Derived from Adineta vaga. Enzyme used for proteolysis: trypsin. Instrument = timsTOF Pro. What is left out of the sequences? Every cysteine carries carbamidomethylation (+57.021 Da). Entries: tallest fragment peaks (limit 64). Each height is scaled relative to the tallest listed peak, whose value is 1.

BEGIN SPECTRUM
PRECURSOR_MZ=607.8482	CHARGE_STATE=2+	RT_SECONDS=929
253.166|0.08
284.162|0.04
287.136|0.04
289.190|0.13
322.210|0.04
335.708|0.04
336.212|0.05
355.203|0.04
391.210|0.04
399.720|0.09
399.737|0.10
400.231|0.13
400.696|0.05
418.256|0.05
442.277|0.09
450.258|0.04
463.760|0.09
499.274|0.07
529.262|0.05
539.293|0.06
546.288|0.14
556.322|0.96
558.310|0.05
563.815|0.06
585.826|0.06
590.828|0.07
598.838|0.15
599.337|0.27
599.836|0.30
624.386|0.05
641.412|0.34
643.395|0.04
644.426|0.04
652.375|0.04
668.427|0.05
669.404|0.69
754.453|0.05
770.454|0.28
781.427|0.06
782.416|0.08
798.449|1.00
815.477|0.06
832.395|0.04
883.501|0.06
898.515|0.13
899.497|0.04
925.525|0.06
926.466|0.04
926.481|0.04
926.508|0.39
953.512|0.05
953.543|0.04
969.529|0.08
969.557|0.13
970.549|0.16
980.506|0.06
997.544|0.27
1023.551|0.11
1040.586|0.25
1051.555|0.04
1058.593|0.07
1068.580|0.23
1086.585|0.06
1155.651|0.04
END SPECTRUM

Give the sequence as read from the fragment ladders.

The uncharged mass of the precursor at m/z 607.8482 (2+) is 1213.682 Da.

y fragments, read from the C-terminus, starting with one water and one proton (19.018):
y? 289.190: +270.172 = an unresolved gap
y? 546.288: +257.098 = a mass that would fit A + W, or C(+57.02) + P, or E + Q
y? 1058.593: +512.305 = an unresolved gap
Going from the last y ion to the whole peptide (MH+): 156.10 = R

Take a proton (1.007) as the start and read the b series from the N-terminus:
b? 442.277: +441.270 = an unresolved gap
b? 556.322: +114.045 = N
b? 669.404: +113.082 = L/I
b? 798.449: +129.045 = E
b? 926.508: +128.059 = Q
b? 997.544: +71.036 = A
b? 1068.580: +71.036 = A
Last b -> MH+ - H2O (whole peptide): 128.10 = K

Joining the ladders at b 442.277 and y 1058.593: 285.17 = an unresolved gap

Combined: R<gap 285.17>NLEQAAK. These steps give only the mass of each gap. Read L as L or I.

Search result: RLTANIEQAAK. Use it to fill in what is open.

285.17 Da is LTA, whose residues add up to 285.169.
The whole peptide comes to 1213.678 Da, against 1213.682 measured.

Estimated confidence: very strong, 99%
Identified fragments: 253.17 -> b_2-NH3, 287.14 -> TAN internal, 289.19 -> y_3, 391.21 -> b_7-NH3^2, 442.28 -> b_4, 463.76 -> b_8^2, 499.27 -> b_9^2, 529.26 -> y_5-NH3, 539.29 -> b_5-NH3, 546.29 -> y_5, 556.32 -> b_5, 598.84 -> prec-H2O^2, 599.34 -> prec-NH3^2, 599.84 -> prec-NH3^2 13C, 641.41 -> a_6, 652.38 -> b_6-NH3, 669.40 -> b_6, 770.45 -> a_7, 781.43 -> b_7-NH3, 798.45 -> b_7, 898.52 -> a_8, 926.51 -> b_8, 980.51 -> b_9-NH3, 997.54 -> b_9, 1040.59 -> y_10-H2O, 1051.56 -> b_10-NH3, 1058.59 -> y_10, 1068.58 -> b_10